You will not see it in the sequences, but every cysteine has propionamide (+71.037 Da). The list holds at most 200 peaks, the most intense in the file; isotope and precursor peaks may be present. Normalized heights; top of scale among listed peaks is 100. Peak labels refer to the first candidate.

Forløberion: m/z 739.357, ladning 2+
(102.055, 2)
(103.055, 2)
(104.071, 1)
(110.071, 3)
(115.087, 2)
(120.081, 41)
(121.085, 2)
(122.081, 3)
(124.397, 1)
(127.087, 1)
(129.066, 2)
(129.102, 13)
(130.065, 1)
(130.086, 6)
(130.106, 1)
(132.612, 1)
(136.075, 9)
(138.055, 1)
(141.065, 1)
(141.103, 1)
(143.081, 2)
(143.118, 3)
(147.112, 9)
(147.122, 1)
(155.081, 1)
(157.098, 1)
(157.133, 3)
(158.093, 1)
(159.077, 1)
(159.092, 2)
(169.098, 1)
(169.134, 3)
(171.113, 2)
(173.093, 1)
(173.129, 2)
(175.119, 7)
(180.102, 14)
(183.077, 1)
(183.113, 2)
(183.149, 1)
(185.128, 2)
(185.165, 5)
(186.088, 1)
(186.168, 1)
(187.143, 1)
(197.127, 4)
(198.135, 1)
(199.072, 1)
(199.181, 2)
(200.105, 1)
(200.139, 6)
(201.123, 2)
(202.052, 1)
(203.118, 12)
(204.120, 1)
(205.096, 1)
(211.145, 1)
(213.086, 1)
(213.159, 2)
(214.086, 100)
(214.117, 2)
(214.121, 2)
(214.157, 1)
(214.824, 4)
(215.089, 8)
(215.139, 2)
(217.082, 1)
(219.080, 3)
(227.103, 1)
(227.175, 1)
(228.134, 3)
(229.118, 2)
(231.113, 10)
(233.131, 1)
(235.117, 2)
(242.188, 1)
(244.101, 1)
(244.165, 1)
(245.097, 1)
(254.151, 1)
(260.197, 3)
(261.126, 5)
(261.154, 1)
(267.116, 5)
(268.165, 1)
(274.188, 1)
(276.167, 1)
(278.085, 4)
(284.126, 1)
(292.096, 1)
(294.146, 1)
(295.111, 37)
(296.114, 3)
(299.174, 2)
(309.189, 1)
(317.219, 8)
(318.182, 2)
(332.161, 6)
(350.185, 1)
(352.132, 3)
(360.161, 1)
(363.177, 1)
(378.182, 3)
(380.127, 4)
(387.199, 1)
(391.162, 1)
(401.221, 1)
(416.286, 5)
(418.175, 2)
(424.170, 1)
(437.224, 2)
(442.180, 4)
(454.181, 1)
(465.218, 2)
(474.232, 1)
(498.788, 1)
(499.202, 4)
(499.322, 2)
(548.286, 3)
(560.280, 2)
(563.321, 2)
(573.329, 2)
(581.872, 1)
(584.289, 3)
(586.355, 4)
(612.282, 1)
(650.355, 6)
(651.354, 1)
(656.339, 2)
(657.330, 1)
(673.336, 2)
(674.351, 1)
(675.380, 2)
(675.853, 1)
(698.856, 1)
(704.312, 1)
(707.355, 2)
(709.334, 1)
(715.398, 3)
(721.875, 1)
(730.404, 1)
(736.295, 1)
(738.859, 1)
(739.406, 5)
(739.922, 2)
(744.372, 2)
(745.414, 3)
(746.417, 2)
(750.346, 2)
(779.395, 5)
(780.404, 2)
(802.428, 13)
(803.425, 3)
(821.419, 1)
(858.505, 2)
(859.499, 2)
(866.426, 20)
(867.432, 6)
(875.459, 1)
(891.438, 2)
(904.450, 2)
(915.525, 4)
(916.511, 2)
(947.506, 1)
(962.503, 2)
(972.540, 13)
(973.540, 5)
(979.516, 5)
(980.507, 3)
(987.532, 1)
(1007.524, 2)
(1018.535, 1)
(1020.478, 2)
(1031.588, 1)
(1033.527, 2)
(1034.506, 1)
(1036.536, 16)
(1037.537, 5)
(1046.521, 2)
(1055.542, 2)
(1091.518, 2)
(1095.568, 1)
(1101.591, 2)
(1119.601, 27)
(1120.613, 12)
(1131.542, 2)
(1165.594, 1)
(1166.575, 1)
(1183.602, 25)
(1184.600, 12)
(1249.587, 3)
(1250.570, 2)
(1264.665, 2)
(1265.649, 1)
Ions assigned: 147.11 y1 +K | 260.20 y2 +I | 317.22 y3 +G | 416.29 y4 +V | 563.32 y5 +M(ox) | 650.36 y6 +S | 779.40 y7 +E | 866.43 y8 +S | 979.52 y9 +L | 1036.54 y10 +G | 1183.60 y11 +F | 295.11 b2 +FM(ox) | 442.18 b3 +F | 499.20 b4 +G | 612.28 b5 +L | 129.10 y1-H2O | 130.09 y1-NH3 | 242.19 y2-H2O | 499.32 y5-CH4SO | 586.36 y6-CH4SO | 715.40 y7-CH4SO | 802.43 y8-CH4SO | 972.54 y10-CH4SO | 1018.54 y10-H2O | 1119.60 y11-CH4SO | 1165.59 y11-H2O | 1166.58 y11-NH3 | 231.11 b2-CH4SO | 378.18 b3-CH4SO | 424.17 b3-H2O | 548.29 b5-CH4SO | 267.12 a2 | 584.29 a5 | 707.36 parent-CH4SO 2+ | 318.18 int(FGL) | 352.13 int(M(ox)FG) | 391.16 int(SM(ox)VG) | 465.22 int(M(ox)FGL) | 102.06 immonium E | 120.08 immonium F | 121.09 immonium F 13C | 130.11 y1-H2O 13C | 296.11 b2 13C | 651.35 y6 13C | 780.40 y7 13C | 803.43 y8-CH4SO 13C | 867.43 y8 13C | 973.54 y10-CH4SO 13C | 1037.54 y10 13C | 1120.61 y11-CH4SO 13C | 1184.60 y11 13C
Best candidate: FM(ox)FGLSESM(ox)VGIK, probability 0.99
PTMs: oxidation on M2 and oxidation on M9; Molecular formula: C66H104N14O20S2; Explained intensity: 48%; Cleavages seen: 11 of 12; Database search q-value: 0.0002; Order taken from the database: F1-M2

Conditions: The sample: method: Q Exactive HF. The sample was digested using trypsin. The method of fragmentation was HCD.